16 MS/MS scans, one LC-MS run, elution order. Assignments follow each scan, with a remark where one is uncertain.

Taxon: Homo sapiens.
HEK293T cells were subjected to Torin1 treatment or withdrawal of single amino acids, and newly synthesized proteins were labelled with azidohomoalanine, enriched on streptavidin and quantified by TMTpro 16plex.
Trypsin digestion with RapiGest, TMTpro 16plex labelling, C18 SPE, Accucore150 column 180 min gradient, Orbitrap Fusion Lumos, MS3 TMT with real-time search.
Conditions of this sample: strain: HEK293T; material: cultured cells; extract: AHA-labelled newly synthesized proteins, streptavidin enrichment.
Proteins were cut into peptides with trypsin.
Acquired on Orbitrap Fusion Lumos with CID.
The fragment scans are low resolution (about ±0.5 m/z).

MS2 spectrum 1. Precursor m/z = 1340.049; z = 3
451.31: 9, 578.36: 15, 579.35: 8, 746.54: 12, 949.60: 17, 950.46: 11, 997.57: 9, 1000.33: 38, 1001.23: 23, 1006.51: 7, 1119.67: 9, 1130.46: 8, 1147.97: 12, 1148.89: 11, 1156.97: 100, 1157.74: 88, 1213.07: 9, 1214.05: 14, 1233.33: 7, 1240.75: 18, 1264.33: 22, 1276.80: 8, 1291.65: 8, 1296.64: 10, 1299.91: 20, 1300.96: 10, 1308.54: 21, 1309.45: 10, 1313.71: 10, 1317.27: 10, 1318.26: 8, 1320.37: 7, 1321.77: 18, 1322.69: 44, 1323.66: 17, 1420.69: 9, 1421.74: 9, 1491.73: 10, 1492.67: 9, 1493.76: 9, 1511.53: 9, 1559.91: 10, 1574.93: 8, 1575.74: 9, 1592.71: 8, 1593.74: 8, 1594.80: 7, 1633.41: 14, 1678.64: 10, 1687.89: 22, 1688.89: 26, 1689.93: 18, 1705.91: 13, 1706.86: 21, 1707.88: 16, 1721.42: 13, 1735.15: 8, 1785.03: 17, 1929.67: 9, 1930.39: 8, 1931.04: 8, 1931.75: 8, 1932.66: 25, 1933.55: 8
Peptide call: unidentified
Observed mass: 4017.125 Da

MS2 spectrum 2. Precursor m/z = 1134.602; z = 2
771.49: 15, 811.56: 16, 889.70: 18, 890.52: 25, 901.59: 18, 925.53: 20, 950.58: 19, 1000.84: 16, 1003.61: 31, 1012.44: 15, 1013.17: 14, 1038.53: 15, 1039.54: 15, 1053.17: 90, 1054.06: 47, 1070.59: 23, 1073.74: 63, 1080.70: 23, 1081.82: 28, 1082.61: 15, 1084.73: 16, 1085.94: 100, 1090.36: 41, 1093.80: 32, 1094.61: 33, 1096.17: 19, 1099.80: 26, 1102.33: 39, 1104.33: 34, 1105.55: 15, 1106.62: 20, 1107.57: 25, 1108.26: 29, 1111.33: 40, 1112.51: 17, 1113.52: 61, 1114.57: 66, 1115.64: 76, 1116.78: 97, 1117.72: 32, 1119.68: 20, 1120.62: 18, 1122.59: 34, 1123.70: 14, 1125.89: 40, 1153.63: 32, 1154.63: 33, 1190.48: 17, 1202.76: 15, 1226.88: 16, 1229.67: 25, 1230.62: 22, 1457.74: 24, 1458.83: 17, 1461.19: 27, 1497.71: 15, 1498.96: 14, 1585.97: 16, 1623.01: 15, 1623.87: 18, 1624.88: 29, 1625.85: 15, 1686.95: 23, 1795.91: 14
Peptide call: (+304.21)-NYTQN(+0.98)IDTLEQVAGIQR
Est. probability: 0.40
Other possibilities: (+304.21)-NYTQNIDTLEQ(+0.98)VAGIQR (confidence 0.20); (+304.21)-NYTQNIDTLEQVAGIQR via the M+1 peak (confidence 0.15)
Observed mass: 2267.189 Da
Identified fragments for the first candidate: y7 771.49, b4 811.56, y16²⁺ 925.53, y10 1114.57, precursor-H2O²⁺ 1125.89, b7 1154.63, y11 1229.67, y11 M+1 1230.62, y13 1457.74, y13 M+1 1458.83, b10 1497.71, y14 1585.97, y15 1686.95, b13 1795.91

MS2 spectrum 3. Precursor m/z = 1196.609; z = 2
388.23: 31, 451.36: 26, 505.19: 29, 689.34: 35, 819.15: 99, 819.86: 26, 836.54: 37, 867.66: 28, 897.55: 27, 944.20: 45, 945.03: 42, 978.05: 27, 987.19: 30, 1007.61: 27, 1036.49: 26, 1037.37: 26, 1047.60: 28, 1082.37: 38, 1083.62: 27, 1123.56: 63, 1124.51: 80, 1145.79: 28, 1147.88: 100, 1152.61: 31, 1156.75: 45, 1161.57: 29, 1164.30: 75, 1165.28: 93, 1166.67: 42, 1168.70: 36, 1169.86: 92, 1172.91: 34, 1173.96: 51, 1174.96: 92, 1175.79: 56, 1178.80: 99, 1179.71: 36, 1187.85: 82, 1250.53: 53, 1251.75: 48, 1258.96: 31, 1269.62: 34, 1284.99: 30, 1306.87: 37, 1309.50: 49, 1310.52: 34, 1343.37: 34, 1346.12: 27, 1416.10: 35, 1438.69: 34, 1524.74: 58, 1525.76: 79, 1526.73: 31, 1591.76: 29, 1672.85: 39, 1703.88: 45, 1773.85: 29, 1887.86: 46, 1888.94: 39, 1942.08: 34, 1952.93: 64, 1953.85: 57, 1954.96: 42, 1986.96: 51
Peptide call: (+304.21)-TVNTFSQ(+0.98)SVSSLFGEDNVR
Est. probability: 0.90
Mods: a TMTpro tag on the N-terminus and deamidation on Q7; Theoretical neutral mass: 2391.1879 Da; Observed mass: 2391.203 Da
Identified fragments: y3 388.23, b2 505.19, y6 689.34, y7 836.54, b5 867.66, y9 1036.49, b7 1083.62, y10 1123.56, b8-H2O 1152.61, precursor-H2O²⁺ 1187.85, b9 1269.62, y12 1309.50, y12 M+1 1310.52, y13 1438.69, y14 1525.76, y14 M+1 1526.73, y15 1672.85, b13 1703.88, y16 1773.85, y17 1887.86, y17 M+1 1888.94, y18 1986.96

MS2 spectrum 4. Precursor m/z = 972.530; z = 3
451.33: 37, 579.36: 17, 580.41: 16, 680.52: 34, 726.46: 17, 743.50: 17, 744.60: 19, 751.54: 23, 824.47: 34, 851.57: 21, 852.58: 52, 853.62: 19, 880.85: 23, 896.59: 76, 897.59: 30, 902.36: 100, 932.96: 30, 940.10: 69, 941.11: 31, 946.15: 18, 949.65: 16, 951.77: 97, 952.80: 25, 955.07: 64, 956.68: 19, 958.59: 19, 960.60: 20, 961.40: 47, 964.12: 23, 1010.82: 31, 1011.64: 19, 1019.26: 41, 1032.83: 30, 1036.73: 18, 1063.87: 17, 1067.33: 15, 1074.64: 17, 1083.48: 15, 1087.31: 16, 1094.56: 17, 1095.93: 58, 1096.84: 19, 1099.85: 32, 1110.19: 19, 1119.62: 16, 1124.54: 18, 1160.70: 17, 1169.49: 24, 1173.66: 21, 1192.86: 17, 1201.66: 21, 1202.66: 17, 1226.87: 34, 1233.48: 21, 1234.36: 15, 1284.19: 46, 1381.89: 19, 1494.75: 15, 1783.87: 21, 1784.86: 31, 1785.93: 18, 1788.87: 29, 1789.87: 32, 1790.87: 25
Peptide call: VIHDNFGIVEGLM(+15.99)TTVHAITATQK(+304.21)
Est. probability: 0.95
Mods: oxidation on M13 and a TMTpro tag on K24; Theoretical neutral mass: 2914.5547 Da; Observed mass: 2914.568 Da
Identified fragments: y1 451.33, y2 or b5 579.36, y3 680.52, b6 726.46, y4 751.54, y5 852.58, y5 M+1 853.62, b8 or y14²⁺ 896.59, y15²⁺ 961.40, y16²⁺ 1010.82, b19²⁺ 1032.83, y7 1036.73, y17²⁺ 1067.33, b20²⁺ 1083.48, y18²⁺ 1095.93, b10 1124.54, y19²⁺ or b22²⁺ 1169.49, y8 1173.66, b23²⁺ 1233.48

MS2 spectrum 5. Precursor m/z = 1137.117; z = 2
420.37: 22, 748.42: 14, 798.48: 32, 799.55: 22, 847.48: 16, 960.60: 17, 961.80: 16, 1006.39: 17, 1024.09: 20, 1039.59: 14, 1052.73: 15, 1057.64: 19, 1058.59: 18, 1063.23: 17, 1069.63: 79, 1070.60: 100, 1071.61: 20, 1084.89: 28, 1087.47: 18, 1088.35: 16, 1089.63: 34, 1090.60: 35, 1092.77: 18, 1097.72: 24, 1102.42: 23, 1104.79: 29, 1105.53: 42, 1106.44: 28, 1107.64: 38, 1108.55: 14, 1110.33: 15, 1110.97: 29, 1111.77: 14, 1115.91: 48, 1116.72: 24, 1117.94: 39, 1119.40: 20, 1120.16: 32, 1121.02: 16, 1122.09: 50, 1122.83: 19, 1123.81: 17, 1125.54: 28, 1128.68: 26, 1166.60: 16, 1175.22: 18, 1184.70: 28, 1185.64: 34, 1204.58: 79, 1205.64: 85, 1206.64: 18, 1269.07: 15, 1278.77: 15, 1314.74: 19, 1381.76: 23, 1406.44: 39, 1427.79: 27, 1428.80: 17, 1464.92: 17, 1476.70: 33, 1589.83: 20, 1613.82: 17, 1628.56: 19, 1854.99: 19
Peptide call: (+304.21)-DQLSVLEN(+0.98)GVDIVVGTPGR
Est. probability: 0.65
Observed mass: 2272.219 Da
Identified fragments: b1 420.37, b4 748.42, y8 798.48, b5 847.48, b6 960.60, y11 1069.63, b7 1089.63, y12-H2O 1166.60, y12 1184.70, b8 1204.58

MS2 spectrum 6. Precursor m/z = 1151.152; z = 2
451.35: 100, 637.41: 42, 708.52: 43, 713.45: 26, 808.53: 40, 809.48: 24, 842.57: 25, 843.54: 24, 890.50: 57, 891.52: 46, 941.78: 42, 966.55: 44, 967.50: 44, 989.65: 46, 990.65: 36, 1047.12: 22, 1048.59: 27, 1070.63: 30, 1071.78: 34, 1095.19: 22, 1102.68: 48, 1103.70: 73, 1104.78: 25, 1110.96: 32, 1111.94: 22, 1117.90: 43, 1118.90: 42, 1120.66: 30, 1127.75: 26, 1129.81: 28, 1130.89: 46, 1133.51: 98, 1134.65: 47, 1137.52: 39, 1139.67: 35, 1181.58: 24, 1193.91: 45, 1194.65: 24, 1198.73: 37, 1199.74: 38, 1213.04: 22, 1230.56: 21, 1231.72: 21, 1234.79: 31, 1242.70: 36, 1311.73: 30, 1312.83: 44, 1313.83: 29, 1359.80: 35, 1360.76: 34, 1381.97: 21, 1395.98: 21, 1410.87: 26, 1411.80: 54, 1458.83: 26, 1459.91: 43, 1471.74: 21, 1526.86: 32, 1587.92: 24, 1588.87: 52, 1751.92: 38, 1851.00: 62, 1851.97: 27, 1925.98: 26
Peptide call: (+304.21)-AGAASLDVIQ(+0.98)EVEYVK(+304.21)
Est. probability: 0.85
Mods: a TMTpro tag on the N-terminus, deamidation on Q10 and a TMTpro tag on K16; Theoretical neutral mass: 2300.2761 Da; Observed mass: 2300.289 Da
Identified fragments: y1 451.35, y3 713.45, y4 842.57, b7 890.50, y5 941.78, b8 989.65, b8 M+1 990.65, y6 1070.63, b9 1102.68, y7-H2O 1181.58, y7 1199.74, b10 1231.72, y8 1312.83, y8 M+1 1313.83, y9 1411.80, b12 1459.91, y10 1526.86, b13 1588.87, b14 1751.92, b15 1851.00, y15 1925.98

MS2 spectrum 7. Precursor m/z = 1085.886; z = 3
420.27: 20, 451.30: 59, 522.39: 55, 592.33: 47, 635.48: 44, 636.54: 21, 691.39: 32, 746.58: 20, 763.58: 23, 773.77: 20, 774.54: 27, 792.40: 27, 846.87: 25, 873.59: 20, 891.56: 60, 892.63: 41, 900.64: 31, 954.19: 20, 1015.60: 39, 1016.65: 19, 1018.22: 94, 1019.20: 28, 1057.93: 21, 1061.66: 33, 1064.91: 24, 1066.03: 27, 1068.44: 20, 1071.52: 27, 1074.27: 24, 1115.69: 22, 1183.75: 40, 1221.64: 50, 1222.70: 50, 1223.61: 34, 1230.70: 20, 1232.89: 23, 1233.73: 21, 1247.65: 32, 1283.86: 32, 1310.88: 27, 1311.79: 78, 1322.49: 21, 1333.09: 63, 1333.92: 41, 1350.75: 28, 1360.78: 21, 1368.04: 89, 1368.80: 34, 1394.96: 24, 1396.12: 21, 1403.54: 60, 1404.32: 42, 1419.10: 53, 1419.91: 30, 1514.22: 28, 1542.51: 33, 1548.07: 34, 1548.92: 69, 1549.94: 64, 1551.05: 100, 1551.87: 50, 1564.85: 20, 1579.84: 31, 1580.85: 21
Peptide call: none found
Observed mass: 3254.636 Da

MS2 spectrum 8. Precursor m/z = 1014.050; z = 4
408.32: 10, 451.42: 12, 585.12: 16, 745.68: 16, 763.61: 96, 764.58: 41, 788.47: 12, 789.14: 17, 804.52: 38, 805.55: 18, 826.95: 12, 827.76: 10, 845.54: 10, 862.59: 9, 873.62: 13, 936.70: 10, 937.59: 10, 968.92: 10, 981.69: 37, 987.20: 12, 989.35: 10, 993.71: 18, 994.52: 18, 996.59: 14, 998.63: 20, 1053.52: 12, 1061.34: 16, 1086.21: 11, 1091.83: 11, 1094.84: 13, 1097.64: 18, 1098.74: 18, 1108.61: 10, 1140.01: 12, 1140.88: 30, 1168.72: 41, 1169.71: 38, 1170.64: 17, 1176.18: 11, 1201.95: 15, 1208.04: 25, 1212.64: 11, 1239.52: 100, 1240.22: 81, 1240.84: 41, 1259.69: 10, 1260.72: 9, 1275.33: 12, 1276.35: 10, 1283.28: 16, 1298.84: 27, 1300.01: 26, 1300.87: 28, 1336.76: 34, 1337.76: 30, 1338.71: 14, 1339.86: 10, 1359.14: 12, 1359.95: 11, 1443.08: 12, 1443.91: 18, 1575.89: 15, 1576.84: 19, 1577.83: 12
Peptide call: (+304.21)-MPEAAPPVAPAPAAPTPAAPAPAPSWPLSSSVPSQK(+304.21) via the M+1 peak
Est. probability: 0.90
Mods: a TMTpro tag on the N-terminus and a TMTpro tag on K36; Theoretical neutral mass: 4051.1738 Da; Observed mass: 4052.171 Da (M+1 peak)
Identified fragments: a1 408.32, y1 451.42, y4 763.61, y4 M+1 764.58, b5 804.52, b5 M+1 805.55, y5-NH3 845.54, y5 862.59, y15²⁺ 936.70, b7 998.63, y19²⁺ 1091.83, b8 1097.64, b22²⁺ or y20²⁺ 1140.01, b9 1168.72, b9 M+1 1169.71, y22²⁺ 1239.52, b11 1336.76, b11 M+1 1337.76, y25²⁺ 1359.14, y27²⁺ 1443.08, b14 1575.89

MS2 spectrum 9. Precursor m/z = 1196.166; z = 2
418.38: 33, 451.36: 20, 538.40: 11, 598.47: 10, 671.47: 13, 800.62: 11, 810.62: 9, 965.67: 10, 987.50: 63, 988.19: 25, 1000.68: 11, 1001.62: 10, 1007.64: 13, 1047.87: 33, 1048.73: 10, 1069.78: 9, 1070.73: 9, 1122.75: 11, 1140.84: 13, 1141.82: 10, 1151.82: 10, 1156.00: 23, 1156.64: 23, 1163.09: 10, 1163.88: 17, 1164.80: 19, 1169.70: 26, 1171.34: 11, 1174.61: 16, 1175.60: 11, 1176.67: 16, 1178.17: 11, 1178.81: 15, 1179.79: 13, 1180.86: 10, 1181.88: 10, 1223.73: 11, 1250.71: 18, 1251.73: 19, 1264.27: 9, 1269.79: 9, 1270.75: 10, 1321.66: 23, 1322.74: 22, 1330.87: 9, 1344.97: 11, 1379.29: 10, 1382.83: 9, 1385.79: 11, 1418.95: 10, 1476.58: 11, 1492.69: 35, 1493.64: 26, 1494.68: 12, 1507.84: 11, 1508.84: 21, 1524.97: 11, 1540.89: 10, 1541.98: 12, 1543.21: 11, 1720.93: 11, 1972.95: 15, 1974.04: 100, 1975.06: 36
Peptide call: (+304.21)-LPGPTLWASYSLEYGK(+304.21) via the M+1 peak
Est. probability: 0.99
Mods: a TMTpro tag on the N-terminus and a TMTpro tag on K16; Theoretical neutral mass: 2389.3179 Da; Observed mass: 2390.317 Da (M+1 peak)
Identified fragments: b1 418.38, y1 451.36, y3 671.47, y4 800.62, y15²⁺ 987.50, y6 1000.68, b7 1069.78, b8-H2O 1122.75, b8 1140.84, b8 M+1 1141.82, y7 1163.88, y8 1250.71, y9 1321.66, y9 M+1 1322.74, y10 1507.84, y15 1972.95

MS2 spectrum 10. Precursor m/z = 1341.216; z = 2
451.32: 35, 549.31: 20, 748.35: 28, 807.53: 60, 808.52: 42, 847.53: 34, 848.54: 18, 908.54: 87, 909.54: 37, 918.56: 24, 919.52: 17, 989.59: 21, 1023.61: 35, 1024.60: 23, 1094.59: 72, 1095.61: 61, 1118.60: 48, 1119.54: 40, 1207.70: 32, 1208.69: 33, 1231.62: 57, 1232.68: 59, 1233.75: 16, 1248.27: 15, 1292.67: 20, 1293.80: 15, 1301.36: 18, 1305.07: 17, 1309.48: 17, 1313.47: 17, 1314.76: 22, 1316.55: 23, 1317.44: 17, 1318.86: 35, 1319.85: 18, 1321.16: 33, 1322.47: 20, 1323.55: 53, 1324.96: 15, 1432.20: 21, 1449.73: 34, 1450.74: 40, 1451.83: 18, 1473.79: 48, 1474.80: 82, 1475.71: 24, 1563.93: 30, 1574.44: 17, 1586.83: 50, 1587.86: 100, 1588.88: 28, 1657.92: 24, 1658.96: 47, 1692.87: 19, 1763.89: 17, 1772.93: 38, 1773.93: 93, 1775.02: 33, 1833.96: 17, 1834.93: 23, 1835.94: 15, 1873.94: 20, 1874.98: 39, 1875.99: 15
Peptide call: (+304.21)-EDAQVAAEILEIADTPSGDK(+304.21) via the M+1 peak
Est. probability: 0.99
Mods: a TMTpro tag on the N-terminus and a TMTpro tag on K20; Theoretical neutral mass: 2679.4100 Da; Observed mass: 2680.417 Da (M+1 peak)
Identified fragments: y1 451.32, b2 549.31, b4 748.35, y5 807.53, b5 847.53, b5 M+1 848.54, y6 908.54, y6 M+1 909.54, b6 918.56, b6 M+1 919.52, b7 989.59, y7 1023.61, y7 M+1 1024.60, y8 1094.59, y8 M+1 1095.61, b8 1118.60, b8 M+1 1119.54, y9 1207.70, b9 1231.62, y11 1449.73, b11 1473.79, b12 1586.83, b13 1657.92, b14 1772.93, y15 1833.96, y15 M+1 1834.93, b15 1873.94

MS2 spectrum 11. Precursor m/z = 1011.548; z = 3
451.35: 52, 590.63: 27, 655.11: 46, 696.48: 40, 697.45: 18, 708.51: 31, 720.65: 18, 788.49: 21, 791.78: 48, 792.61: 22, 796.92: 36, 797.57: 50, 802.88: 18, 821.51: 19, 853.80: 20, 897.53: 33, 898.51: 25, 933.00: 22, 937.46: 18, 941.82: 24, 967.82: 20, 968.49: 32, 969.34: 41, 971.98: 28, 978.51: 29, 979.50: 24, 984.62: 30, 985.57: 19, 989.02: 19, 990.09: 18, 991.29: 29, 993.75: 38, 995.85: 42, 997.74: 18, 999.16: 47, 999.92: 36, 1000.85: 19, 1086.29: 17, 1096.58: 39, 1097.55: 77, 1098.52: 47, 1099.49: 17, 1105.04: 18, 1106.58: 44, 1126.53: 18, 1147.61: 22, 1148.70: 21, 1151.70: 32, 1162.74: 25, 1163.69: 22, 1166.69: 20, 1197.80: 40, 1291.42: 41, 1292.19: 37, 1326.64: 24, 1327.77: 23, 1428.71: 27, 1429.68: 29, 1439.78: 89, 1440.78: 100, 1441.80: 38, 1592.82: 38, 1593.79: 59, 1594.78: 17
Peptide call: (+304.21)-LISDYTVTEIPDTINDLQGSTK(+304.21) via the M+1 peak
Est. probability: 0.90
Mods: a TMTpro tag on the N-terminus and a TMTpro tag on K22; Theoretical neutral mass: 3030.6258 Da; Observed mass: 3031.622 Da (M+1 peak)
Identified fragments: y1 451.35, y4 696.48, y4 M+1 697.45, b10²⁺ 720.65, y12²⁺ 796.92, y13²⁺ 853.80, y6 937.46, y15²⁺ 968.49, b7 1096.58, b17²⁺ 1105.04, y8 1166.69, b21²⁺ 1291.42, b9 1326.64, b9 M+1 1327.77, b10 1439.78, b10 M+1 1440.78, y12 1592.82

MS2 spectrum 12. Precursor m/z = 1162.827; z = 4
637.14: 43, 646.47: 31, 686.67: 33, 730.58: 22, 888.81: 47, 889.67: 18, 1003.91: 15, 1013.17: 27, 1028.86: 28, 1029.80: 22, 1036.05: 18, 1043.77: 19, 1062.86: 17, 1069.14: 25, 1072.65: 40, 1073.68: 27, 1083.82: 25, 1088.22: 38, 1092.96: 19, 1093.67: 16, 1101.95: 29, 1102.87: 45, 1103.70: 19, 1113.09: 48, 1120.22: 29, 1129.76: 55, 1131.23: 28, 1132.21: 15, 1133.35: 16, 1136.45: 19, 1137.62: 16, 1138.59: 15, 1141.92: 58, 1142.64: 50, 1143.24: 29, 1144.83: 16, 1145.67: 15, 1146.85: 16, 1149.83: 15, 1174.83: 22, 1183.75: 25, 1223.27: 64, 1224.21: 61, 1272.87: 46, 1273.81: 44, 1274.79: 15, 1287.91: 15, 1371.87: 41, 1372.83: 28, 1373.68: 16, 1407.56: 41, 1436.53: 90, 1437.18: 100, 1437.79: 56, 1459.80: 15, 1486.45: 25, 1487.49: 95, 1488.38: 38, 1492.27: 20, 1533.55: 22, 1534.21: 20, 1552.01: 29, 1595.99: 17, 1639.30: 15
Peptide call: (+304.21)-VLEPSETLVVSSETPTEVYPEPSTSTTM(+15.99)DFPESSAIEALR via the M+2 peak
Est. probability: 0.85
Mods: a TMTpro tag on the N-terminus and oxidation on M28; Theoretical neutral mass: 4645.2693 Da; Observed mass: 4647.279 Da (M+2 peak)
Identified fragments: b3 646.47, y10 1072.65, y10 M+1 1073.68, y20²⁺ 1092.96, y21²⁺ 1141.92, y22²⁺ 1223.27, y23²⁺ or b9 1272.87, b10 1371.87, b10 M+1 1372.83, y26²⁺ 1436.53

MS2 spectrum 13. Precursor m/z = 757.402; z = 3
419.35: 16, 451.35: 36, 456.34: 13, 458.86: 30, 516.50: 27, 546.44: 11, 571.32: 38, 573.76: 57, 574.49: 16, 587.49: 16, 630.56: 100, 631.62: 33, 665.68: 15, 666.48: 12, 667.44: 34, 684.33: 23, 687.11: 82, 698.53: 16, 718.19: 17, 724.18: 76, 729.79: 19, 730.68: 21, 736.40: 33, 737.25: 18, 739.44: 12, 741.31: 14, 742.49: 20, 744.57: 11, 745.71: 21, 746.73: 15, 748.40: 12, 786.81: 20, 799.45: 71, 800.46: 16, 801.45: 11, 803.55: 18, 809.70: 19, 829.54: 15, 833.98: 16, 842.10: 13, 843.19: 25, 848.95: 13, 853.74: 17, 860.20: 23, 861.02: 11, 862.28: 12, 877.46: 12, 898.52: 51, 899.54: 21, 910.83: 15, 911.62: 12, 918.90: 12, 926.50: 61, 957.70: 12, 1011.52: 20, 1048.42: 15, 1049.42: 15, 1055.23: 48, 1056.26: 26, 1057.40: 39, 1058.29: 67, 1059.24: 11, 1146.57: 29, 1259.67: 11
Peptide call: (+304.21)-LQQELDDLLVDLDH(+15.99)QR
Est. probability: 0.75
Observed mass: 2269.184 Da
Identified fragments: y3 456.34, b2 546.44, y4 571.32, b8²⁺ 630.56, y5 684.33, b9²⁺ 687.11, b10²⁺ 736.40, y6 799.45, y6 M+1 800.46, b4 803.55, y7 898.52, y8 1011.52, b7 1146.57, b8 1259.67

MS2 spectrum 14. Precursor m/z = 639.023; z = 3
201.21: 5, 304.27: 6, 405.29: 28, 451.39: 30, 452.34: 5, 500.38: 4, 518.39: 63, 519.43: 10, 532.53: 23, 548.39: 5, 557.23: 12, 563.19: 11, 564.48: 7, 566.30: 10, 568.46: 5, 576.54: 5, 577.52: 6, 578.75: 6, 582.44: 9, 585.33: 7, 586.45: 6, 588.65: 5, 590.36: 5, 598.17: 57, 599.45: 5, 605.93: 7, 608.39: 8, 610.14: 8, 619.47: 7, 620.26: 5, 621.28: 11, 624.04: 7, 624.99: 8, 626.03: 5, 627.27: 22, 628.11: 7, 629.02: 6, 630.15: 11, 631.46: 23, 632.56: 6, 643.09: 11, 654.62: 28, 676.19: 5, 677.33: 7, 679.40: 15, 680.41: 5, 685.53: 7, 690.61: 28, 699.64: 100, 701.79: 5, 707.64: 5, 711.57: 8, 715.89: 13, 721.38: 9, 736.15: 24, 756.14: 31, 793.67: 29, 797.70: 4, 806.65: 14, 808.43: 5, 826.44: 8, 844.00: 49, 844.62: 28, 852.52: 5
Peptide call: DLTDYLMK(+304.21)ILTER
Est. probability: 0.99
Mods: a TMTpro tag on K8; Theoretical neutral mass: 1914.0457 Da; Observed mass: 1914.047 Da
Identified fragments: a2 201.21, y2 304.27, y3 405.29, y4-H2O 500.38, y4 518.39, y4 M+1 519.43, y6²⁺ 532.53, y11³⁺ 563.19, b5-H2O 590.36, y7²⁺ 598.17, b5 608.39, y5 631.46, y5 M+1 632.56, b8²⁺ 643.09, y8²⁺ 654.62, b9-H2O²⁺ 690.61, b9²⁺ 699.64, b6 721.38, y9²⁺ 736.15, b10²⁺ 756.14, y10²⁺ 793.67, b11²⁺ 806.65, y11²⁺ 844.00, b7 852.52

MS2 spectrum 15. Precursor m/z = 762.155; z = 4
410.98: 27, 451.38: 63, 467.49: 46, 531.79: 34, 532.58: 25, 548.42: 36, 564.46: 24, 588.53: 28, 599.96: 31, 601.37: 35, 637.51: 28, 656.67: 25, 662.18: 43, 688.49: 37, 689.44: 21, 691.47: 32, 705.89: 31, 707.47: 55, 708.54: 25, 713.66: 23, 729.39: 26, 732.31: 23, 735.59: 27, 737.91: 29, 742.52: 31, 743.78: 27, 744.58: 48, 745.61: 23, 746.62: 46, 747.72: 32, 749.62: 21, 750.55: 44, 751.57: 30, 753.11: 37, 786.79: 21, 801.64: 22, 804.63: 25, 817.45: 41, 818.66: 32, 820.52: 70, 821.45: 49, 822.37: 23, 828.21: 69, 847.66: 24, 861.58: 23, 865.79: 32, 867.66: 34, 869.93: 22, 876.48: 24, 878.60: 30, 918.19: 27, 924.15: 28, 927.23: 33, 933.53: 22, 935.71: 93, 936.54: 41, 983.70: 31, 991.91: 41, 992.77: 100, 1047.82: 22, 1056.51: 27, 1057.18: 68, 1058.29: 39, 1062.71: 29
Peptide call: (+304.21)-ITGMLLEIDNSELLHMLESPESLR via the M+1 peak
Est. probability: 0.98
Mods: a TMTpro tag on the N-terminus; Theoretical neutral mass: 3043.5894 Da; Observed mass: 3044.591 Da (M+1 peak)
Identified fragments: a3 548.42, y5 601.37, y6 688.49, b4 707.47, b4 M+1 708.54, y7 817.45, b5 820.52, b13²⁺ 867.66, b14²⁺ 924.15, b6 933.53, y16²⁺ 935.71, b15²⁺ 992.77, y18²⁺ 1056.51, b7 1062.71

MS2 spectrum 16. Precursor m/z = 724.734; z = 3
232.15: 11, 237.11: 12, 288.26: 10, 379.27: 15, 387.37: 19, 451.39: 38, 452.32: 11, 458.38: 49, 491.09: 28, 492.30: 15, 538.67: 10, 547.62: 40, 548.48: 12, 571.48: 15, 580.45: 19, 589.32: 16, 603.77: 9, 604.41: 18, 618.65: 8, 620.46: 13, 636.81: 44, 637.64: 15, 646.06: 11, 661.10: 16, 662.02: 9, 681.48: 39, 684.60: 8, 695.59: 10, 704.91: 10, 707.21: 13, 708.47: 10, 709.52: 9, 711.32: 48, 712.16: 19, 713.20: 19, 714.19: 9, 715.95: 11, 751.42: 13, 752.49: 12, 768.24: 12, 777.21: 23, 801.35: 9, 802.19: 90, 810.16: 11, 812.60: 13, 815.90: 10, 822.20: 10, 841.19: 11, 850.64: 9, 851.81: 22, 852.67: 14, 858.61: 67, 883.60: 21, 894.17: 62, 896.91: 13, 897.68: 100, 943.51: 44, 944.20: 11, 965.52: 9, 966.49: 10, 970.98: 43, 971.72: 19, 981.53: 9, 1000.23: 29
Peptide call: (+304.21)-GSFVDLGILDVMQIFGR via the M+1 peak
Est. probability: 0.90
Mods: a TMTpro tag on the N-terminus; Theoretical neutral mass: 2170.1781 Da; Observed mass: 2171.180 Da (M+1 peak)
Identified fragments: y2 232.15, y3 379.27, b8²⁺ 547.62, b9²⁺ 603.77, y5 620.46, y12²⁺ 681.48, b4 695.59, b11²⁺ 711.32, y6 751.42, y7 850.64, y8 965.52, b15²⁺ 970.98